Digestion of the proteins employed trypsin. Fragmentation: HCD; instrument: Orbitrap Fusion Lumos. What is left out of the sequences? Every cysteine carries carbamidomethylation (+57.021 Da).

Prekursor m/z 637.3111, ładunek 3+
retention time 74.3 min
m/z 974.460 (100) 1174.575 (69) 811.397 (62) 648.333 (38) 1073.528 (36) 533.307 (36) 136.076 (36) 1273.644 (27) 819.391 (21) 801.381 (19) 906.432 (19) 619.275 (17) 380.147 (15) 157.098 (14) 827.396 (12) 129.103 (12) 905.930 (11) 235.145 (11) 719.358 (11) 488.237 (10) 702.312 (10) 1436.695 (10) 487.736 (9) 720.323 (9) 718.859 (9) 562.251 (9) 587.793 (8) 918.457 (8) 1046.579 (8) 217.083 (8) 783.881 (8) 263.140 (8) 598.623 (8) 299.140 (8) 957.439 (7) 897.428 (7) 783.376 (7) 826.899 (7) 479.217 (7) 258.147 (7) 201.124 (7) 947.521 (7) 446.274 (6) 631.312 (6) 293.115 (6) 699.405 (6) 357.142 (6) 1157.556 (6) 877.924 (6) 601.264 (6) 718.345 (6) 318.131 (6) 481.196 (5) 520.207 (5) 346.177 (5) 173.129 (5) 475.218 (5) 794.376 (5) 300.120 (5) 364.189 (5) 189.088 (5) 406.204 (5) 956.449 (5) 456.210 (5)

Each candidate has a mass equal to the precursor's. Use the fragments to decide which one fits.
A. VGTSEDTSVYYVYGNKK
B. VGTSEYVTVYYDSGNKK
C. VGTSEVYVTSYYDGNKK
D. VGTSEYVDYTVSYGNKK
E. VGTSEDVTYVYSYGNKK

Select B (VGTSEYVTVYYDSGNKK). Match counts for b and y ions: 8 for A, 18 for B, 12 for C, 11 for D and 8 for E.

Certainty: 99%
Peak annotations: {"a2": 129.103, "immonium Y": 136.076, "b2": 157.098, "internal VT-CO": 173.129, "internal TS": 189.088, "internal VT": 201.124, "internal SE": 217.083, "internal YV-CO": 235.145, "b3": 258.147, "internal YV": 263.140, "internal EY": 293.115, "internal TSE-H2O": 300.120, "internal TSE": 318.131, "internal YVT-H2O": 346.177, "internal YVT": 364.189, "internal SEY": 380.147, "y7++": 406.204, "y4": 446.274, "b5-H2O": 456.210, "y8-NH3++": 479.217, "internal TSEY": 481.196, "y8++": 487.736, "y8++ isotope": 488.237, "y5": 533.307, "y10++": 587.793, "b6-H2O": 619.275, "precursor-H2O+++": 631.312, "y6": 648.333, "b7-H2O": 718.345, "y12++": 718.859, "y12++ isotope": 719.358, "y13++": 783.376, "y13++ isotope": 783.881, "y7-NH3": 794.376, "y7": 811.397, "b8-H2O": 819.391, "y14++": 826.899, "y14++ isotope": 827.396, "y16-NH3++": 897.428, "y16++": 905.930, "y16++ isotope": 906.432, "b9-H2O": 918.457, "y8-H2O": 956.449, "y8-NH3": 957.439, "y8": 974.460, "y9": 1073.528, "y10-NH3": 1157.556, "y10": 1174.575, "y11": 1273.644, "y12": 1436.695}